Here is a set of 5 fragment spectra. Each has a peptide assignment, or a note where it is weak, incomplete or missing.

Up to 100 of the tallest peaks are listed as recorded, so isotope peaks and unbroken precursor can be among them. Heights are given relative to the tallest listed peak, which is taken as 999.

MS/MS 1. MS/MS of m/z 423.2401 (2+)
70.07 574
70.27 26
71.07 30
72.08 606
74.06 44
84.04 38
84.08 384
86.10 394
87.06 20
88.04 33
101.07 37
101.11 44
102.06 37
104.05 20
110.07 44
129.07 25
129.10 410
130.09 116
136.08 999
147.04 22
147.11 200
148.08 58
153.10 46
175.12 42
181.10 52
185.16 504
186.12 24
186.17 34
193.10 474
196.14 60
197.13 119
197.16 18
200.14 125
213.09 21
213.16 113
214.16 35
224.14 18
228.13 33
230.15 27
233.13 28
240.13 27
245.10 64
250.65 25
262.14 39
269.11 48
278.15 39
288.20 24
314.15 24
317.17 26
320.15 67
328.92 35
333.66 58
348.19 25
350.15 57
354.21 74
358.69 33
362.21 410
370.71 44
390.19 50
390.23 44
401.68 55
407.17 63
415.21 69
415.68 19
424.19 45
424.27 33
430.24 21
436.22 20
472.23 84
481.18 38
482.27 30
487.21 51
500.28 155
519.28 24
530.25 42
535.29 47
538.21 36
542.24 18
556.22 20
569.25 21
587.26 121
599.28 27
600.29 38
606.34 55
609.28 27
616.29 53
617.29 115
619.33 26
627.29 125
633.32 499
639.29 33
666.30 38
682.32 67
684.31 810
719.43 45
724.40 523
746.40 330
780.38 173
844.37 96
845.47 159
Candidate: VLNEKDK (very strong)
Intensity explained: 36%
Backbone bonds with an ion: 6 of 6
Residues the ladder does not order: none
Peak assignments:
72.08,V immonium
185.16,a2
633.32,y5
129.10,y1-H2O
86.10,L/I immonium
84.08,K-NH3 immonium
746.40,y6
147.11,y1
845.47,prec
130.09,y1-NH3
213.16,b2
616.29,y5-NH3
487.21,NEKD internal
390.23,y3
101.11,K immonium
262.14,y2
84.04,E-H2O immonium
102.06,E immonium
186.17,a2 iso1
88.04,D immonium
317.17,y5^2+
519.28,y4
87.06,N immonium

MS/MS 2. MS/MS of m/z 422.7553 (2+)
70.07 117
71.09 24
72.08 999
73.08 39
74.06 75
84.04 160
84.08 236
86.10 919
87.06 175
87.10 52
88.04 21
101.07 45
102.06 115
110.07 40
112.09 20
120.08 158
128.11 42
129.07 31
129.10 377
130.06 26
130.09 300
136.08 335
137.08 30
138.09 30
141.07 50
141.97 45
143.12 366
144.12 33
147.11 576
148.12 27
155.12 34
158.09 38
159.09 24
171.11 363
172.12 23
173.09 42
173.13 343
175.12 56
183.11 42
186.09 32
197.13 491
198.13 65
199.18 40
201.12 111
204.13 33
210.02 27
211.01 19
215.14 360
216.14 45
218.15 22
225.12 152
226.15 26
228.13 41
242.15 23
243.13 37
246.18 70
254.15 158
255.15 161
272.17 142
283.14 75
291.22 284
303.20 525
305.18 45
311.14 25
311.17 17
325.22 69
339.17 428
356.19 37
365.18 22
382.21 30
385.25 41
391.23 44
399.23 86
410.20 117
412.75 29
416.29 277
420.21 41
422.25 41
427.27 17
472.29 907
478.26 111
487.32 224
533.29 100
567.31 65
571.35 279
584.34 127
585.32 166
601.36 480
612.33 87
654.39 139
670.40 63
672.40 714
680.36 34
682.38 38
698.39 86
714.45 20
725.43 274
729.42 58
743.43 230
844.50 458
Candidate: ELNALGVK picked at isotope +1 (strong)
Intensity explained: 45%
Backbone bonds with an ion: 7 of 7
Residues the ladder does not order: none
Peak assignments:
72.08,V immonium
86.10,L/I immonium
147.11,y1
303.20,y3
601.36,y6
339.17,b3-H2O
129.10,y1-H2O
215.14,a2
130.09,y1-NH3
416.29,y4
84.08,K-NH3 immonium
487.32,y5
87.06,N immonium
84.04,E-H2O immonium
225.12,b2-H2O
584.34,y6-NH3
410.20,b4-H2O
102.06,a1
246.18,y2
87.10,L/I immonium iso1
216.14,a2 iso1
422.25,prec^2+
73.08,V immonium iso1
243.13,b2
356.19,NALG internal
680.36,b7-NH3
148.12,y1 iso1
242.15,ALG internal
714.45,y7

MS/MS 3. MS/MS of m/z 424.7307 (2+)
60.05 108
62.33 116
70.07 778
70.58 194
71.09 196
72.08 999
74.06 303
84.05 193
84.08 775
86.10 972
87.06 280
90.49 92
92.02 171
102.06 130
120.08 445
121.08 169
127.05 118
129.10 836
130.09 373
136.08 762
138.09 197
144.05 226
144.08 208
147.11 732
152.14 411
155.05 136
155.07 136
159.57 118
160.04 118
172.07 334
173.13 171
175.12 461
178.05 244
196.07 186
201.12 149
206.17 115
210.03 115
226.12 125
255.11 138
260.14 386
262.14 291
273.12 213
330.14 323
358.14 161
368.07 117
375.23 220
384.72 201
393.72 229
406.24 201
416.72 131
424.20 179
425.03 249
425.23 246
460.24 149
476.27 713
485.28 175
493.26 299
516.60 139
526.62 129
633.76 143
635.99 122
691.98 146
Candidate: GNTVTIDK picked at isotope +1 (very strong)
Intensity explained: 43%
Backbone bonds with an ion: 6 of 7
Residues the ladder does not order: G1-N2
Peak assignments:
72.08,V immonium
86.10,L/I immonium
129.10,y1-H2O
84.08,K-NH3 immonium
147.11,y1
476.27,y4
130.09,y1-NH3
172.07,b2
74.06,T immonium
262.14,y2
87.06,N immonium
375.23,y3
273.12,b3
144.08,a2
255.11,b3-H2O
155.05,b2-NH3

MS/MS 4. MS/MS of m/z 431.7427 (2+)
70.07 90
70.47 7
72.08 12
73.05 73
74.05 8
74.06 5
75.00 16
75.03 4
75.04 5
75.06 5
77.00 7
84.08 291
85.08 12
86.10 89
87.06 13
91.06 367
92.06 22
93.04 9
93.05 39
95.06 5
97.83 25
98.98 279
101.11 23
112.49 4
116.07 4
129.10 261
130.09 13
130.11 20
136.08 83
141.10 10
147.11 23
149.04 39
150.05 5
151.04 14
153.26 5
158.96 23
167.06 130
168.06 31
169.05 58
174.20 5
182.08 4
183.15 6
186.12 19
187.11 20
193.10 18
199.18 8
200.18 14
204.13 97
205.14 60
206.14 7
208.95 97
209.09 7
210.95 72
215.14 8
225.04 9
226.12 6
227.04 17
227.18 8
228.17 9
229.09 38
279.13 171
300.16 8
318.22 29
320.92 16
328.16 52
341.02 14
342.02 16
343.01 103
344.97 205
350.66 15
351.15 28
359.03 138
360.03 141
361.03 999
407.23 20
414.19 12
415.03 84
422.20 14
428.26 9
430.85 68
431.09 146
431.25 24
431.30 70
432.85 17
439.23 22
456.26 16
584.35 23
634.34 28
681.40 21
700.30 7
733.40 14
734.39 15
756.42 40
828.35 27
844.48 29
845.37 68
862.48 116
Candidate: KNNVKPY (very weak)
Peak assignments:
84.08,K-NH3 immonium
279.13,y2
862.48,prec
70.07,P immonium
136.08,Y immonium
584.35,b5
101.11,a1
439.23,b4-NH3
681.40,b6
407.23,y3
456.26,b4
734.39,y6
87.06,N immonium
85.08,K-NH3 immonium iso1
72.08,V immonium
428.26,a4
226.12,b2-NH3
182.08,y1

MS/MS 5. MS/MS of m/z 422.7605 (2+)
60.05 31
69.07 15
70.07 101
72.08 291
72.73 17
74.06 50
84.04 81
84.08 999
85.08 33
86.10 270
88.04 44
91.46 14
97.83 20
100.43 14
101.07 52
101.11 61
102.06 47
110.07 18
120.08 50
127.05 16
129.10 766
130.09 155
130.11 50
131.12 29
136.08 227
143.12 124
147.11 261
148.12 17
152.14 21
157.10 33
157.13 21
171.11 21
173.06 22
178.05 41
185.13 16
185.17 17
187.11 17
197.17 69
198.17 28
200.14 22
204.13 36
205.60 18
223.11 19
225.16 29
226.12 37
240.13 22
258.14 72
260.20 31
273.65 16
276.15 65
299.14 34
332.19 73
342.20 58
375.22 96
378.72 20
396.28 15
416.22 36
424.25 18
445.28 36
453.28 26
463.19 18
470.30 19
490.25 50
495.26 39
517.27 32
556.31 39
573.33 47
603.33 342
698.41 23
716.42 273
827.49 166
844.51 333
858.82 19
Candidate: KLIDVEK (strong)
Intensity explained: 70%
Backbone bonds with an ion: 6 of 6
Residues the ladder does not order: none
Peak assignments:
84.08,K-NH3 immonium
129.10,y1-H2O
603.33,y5
844.51,prec
72.08,V immonium
716.42,y6
86.10,L/I immonium
147.11,y1
130.09,y1-NH3
375.22,y3
84.04,E-H2O immonium
258.14,y2-H2O
276.15,y2
101.11,a1
342.20,LID internal
490.25,y4
130.11,y1-H2O iso1
102.06,E immonium
88.04,D immonium
85.08,K-NH3 immonium iso1
225.16,b2-NH3
453.28,b4-NH3
698.41,b6
470.30,b4
148.12,y1 iso1

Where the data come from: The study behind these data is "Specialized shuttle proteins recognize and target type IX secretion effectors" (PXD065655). Sample species: Flavobacterium johnsoniae. Sample conditions: strain: CJ1827 (streptomycin-resistant derivative of ATCC 17061); material: cell lysate; medium: Casitone Yeast Extract (CYE); extract: anti-GFP co-immunoprecipitation after DSSO cross-linking. Digestion: trypsin. Instrument of acquisition: Q Exactive Plus. Charge deconvolution was applied to those fragments whose charge was readable.